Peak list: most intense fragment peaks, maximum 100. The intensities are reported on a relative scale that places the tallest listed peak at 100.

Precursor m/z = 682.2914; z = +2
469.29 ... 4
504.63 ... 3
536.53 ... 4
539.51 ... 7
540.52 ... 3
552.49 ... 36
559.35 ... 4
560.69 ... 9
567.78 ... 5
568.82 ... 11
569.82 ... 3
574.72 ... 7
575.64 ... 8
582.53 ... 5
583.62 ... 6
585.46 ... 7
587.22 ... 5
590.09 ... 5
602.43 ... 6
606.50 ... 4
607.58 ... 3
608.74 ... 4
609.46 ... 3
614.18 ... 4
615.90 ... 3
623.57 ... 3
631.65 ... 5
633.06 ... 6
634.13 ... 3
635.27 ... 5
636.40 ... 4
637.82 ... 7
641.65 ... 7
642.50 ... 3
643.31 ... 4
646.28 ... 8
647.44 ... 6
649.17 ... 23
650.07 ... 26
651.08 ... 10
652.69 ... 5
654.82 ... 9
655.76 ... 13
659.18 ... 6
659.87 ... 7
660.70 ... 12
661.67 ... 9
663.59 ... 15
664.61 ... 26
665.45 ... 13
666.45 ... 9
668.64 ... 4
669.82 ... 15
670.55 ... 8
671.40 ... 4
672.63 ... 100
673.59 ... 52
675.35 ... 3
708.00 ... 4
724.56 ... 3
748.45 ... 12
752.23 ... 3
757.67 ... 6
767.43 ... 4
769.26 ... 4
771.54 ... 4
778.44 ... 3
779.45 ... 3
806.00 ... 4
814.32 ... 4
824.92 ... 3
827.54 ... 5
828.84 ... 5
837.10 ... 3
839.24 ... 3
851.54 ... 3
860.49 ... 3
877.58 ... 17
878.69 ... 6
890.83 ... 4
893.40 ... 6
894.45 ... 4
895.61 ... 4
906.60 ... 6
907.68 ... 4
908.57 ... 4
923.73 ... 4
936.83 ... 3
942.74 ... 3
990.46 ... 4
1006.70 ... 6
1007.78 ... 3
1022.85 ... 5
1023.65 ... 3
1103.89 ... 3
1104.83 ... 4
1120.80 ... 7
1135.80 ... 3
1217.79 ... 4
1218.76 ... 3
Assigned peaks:
mz,ion
877.58,y6
748.45,y5
560.69,y8++
878.69,y6 13C
779.45,b6
Proposed peptide: EDLEEYM[Oxidation]QYK 90%
Molecular formula: C59H86N12O23S
Monoisotopic mass: 1362.5649 Da
Explained intensity: 6%
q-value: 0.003
Neutral mass: 1362.568 Da

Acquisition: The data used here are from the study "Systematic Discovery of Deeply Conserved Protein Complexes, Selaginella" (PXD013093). The origin of the sample is Selaginella moellendorffii. Sample details: run type: fraction series; material: green tissue; extract: native protein extract, size exclusion chromatography; fraction: SEC fraction 05. The digest was prepared with trypsin. Spectrometer: Orbitrap Fusion Lumos. Fragments were measured at unit resolution, so match them within 0.5 m/z.